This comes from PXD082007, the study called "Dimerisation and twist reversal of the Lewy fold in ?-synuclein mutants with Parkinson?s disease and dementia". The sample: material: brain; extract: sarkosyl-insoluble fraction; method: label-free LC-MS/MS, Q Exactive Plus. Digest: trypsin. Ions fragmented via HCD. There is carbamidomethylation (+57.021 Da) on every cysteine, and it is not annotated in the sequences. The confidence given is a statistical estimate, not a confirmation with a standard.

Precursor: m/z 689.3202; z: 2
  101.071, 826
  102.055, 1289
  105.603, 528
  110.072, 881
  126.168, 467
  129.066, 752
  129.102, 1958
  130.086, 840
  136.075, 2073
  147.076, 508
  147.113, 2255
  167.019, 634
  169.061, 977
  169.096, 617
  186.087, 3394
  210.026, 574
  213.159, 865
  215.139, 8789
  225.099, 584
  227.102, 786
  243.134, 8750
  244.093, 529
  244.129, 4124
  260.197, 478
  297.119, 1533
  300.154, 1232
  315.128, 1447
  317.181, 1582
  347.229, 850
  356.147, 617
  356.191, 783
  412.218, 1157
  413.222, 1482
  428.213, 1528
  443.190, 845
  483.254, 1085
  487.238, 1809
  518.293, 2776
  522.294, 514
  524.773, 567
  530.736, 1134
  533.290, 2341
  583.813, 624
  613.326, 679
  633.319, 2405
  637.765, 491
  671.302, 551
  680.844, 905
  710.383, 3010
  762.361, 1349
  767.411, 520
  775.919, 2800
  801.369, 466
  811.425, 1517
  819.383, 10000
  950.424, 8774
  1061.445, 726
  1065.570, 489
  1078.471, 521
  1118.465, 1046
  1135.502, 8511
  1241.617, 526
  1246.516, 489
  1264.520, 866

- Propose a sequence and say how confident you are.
  LEGQMGEDGNSIK (very strong, 99%)

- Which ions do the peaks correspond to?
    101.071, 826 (Imm-Q)
  102.055, 1289 (Imm-E)
  105.603, 528 (?)
  110.072, 881 (?)
  126.168, 467 (?)
  129.066, 752 (?)
  129.102, 1958 (y1-H2O)
  130.086, 840 (y1-NH3)
  136.075, 2073 (?)
  147.076, 508 (?)
  147.113, 2255 (y1)
  167.019, 634 (?)
  169.061, 977 (?)
  169.096, 617 (?)
  186.087, 3394 (internal-GQ)
  210.026, 574 (?)
  213.159, 865 (?)
  215.139, 8789 (a2)
  225.099, 584 (?)
  227.102, 786 (?)
  243.134, 8750 (b2)
  244.093, 529 (?)
  244.129, 4124 (?)
  260.197, 478 (y2)
  297.119, 1533 (internal-EGQ-H2O)
  300.154, 1232 (b3)
  315.128, 1447 (internal-EGQ)
  317.181, 1582 (?)
  347.229, 850 (y3)
  356.147, 617 (?)
  356.191, 783 (?)
  412.218, 1157 (?)
  413.222, 1482 (?)
  428.213, 1528 (b4)
  443.190, 845 (?)
  483.254, 1085 (?)
  487.238, 1809 (?)
  518.293, 2776 (y5)
  522.294, 514 (?)
  524.773, 567 (?)
  530.736, 1134 (y10-H2O++)
  533.290, 2341 (?)
  583.813, 624 (?)
  613.326, 679 (?)
  633.319, 2405 (y6)
  637.765, 491 (?)
  671.302, 551 (?)
  680.844, 905 (?)
  710.383, 3010 (?)
  762.361, 1349 (y7)
  767.411, 520 (?)
  775.919, 2800 (?)
  801.369, 466 (y8-H2O)
  811.425, 1517 (?)
  819.383, 10000 (y8)
  950.424, 8774 (y9)
  1061.445, 726 (?)
  1065.570, 489 (?)
  1078.471, 521 (?)
  1118.465, 1046 (?)
  1135.502, 8511 (y11)
  1241.617, 526 (?)
  1246.516, 489 (?)
  1264.520, 866 (?)

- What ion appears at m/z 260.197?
  Peak at m/z 260.197, assigned y2: the last 2 residues (IK), charge 1+.